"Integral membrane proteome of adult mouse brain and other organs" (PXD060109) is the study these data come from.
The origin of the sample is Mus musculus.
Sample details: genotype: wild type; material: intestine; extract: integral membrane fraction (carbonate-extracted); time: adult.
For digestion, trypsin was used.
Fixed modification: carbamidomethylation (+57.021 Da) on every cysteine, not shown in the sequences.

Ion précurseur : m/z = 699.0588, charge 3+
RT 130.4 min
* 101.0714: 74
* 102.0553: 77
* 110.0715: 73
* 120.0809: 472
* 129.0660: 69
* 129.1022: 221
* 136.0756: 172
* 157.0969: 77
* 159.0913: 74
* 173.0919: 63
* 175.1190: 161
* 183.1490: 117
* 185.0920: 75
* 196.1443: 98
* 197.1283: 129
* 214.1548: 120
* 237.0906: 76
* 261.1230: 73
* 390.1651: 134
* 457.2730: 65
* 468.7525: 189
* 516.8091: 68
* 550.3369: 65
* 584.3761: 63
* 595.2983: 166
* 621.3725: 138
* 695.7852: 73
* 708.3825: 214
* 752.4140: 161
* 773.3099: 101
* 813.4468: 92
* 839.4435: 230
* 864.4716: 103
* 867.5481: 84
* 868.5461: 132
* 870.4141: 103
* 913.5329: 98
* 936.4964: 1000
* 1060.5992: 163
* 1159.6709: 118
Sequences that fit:
1) KKDVLLTDFVPSMAVYIR (firm)
Modified residues: none
Chemical formula: C97H159N23O26S
Monoisotopic mass: 2094.1547 Da
Matched intensity: 62%
Backbone bonds with an ion: 10 of 17
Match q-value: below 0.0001
Protein: Dehydrogenase/reductase SDR family member 7B (Dhrs7b, Q99J47)
Protein positions: 282-299
Species: Mus musculus
Precursor neutral mass: 2094.155 Da
Explained peaks: 120.08 is imm F, 129.10 is b2(2+), 136.08 is imm Y, 157.10 is int. PS-CO, 175.12 is y1, 185.09 is int. PS, 197.13 is int. VP, 457.27 is b8(2+), 468.75 is y8(2+), 550.34 is y4, 584.38 is b5, 621.37 is y5, 752.41 is y6, 839.44 is y7, 913.53 is b8, 936.50 is y8, 1060.60 is b9, 1159.67 is b10